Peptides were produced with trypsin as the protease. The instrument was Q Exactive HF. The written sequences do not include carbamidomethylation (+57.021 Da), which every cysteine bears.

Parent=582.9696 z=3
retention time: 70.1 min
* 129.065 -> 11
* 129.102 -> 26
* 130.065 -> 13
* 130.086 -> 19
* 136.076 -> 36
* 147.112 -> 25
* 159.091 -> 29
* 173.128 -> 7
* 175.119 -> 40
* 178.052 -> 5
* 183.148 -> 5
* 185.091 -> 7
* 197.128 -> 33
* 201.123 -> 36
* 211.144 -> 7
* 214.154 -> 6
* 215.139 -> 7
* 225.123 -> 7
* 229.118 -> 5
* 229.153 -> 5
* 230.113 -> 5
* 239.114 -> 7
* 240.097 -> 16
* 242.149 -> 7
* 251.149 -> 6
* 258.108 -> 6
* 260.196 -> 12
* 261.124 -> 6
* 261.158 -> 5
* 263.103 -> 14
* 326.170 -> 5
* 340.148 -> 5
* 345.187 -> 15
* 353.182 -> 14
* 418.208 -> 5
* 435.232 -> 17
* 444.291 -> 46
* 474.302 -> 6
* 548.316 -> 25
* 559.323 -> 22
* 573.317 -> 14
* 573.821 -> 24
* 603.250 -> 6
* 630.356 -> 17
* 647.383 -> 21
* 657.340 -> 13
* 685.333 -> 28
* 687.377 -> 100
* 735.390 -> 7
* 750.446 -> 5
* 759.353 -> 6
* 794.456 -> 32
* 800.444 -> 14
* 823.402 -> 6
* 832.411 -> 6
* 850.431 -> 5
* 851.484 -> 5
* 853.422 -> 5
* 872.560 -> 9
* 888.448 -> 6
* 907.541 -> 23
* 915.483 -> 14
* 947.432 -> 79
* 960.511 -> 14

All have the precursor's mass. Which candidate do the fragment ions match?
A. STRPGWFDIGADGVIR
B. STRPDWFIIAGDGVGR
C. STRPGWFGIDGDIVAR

The answer is A, STRPGWFDIGADGVIR.

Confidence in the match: near certain
Fragment ions: 175.119 y1; 444.291 y4; 559.323 y5; 630.356 y6; 687.377 y7; 915.483 y9; 345.187 b3; 685.333 b6; 832.411 b7; 947.432 b8; 242.149 IGA internal; 159.091 W immonium